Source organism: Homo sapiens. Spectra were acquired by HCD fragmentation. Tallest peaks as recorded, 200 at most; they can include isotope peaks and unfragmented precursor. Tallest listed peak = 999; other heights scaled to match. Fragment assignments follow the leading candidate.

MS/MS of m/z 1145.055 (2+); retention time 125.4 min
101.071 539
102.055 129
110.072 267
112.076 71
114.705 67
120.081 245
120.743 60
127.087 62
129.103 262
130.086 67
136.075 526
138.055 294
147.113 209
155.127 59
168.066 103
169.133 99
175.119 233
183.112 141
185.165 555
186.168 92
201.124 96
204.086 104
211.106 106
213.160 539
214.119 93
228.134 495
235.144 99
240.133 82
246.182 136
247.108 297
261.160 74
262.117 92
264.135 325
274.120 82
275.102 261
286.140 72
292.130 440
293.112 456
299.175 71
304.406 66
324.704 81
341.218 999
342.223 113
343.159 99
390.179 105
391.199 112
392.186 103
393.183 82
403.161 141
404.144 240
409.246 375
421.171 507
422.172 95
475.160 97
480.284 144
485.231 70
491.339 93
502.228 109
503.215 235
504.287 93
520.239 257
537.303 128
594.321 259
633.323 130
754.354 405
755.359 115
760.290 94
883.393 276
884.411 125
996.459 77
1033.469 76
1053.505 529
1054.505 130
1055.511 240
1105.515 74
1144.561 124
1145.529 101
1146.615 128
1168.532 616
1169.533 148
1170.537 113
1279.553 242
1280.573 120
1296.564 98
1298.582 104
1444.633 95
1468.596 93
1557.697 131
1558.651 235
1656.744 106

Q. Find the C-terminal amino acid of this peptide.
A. K = lysine.

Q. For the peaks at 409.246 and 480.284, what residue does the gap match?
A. For a gap of 71.038, the match is alanine (A), with residue mass 71.037.

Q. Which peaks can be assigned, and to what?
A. b(3) (341.218) | y(11) (1168.532) | a(2) (185.165) | b(2) (213.160) | immonium Q (101.071) | y(10) (1053.505) | immonium Y (136.075) | internal QYE (421.171) | internal VQ (228.134) | internal YE (293.112) | internal QY (292.130) | y(7) (754.354) | y(3) (409.246) | internal QY-CO (264.135) | y(8) (883.393) | y(1)-H2O (129.103) | internal YE-H2O (275.102) | y(6) (594.321) | internal VQYE (520.239) | immonium F (120.081) | y(12)-NH3 (1279.553) | y(1) (147.113) | y(11) 13C (1169.533) | y(4) (480.284) | internal IEC(+57.02) (403.161) | y(2) (246.182) | y(14) (1557.697) | b(5) (633.323) | y(10) 13C (1054.505) | immonium E (102.055) | y(5) (537.303) | y(16)-H2O++ (884.411) | y(7) 13C (755.359) | b(3) 13C (342.223) | y(11) 13C2 (1170.537) | internal VQY (391.199) | y(15) (1656.744) | internal NFQ (390.179) | internal EVN (343.159) | internal QYE 13C (422.172) | b(4) (504.287) | internal VN (214.119) | a(2) 13C (186.168) | internal NF (262.117) | internal N(+0.98)GI (286.140) | y(1)-NH3 (130.086)

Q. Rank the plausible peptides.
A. {"IVQYEVNFQN(+0.98)GIEC(+57.02)GGAYVK": 0.99}